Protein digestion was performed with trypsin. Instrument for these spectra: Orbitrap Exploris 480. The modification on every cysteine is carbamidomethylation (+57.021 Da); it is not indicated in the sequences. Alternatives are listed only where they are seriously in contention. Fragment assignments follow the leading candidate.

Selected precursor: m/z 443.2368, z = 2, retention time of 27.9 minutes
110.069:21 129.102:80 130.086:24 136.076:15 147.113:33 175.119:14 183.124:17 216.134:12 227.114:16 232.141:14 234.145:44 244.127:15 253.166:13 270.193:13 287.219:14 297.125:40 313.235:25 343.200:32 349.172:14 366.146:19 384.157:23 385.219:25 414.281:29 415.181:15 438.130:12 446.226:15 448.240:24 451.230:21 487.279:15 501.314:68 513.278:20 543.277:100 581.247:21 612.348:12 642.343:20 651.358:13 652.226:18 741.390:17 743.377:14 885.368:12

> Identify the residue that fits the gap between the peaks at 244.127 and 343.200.
The residue matching the gap of 99.073 is valine (V), residue mass 99.068.

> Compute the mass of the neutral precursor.
By the relation M = (m/z − 1.00728) × 2, M is 884.459 Da.

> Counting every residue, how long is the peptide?
The peptide has 8 residues.

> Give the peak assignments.
- 147.113: y1+
- 349.172: y3+
- 446.226: y4+
- 543.277: y5+
- 642.343: y6+
- 244.127: b2+
- 343.200: b3+
- 129.102: y1-H2O+
- 130.086: y1-NH3+
- 216.134: a2+

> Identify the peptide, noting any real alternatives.
DKVPPSDK, probability 0.95

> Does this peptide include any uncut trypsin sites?
Missed cleavages: 1; C-terminal to K2.

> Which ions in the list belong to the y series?
y1, y3, y4, y5 and y6.

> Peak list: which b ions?
b2 and b3.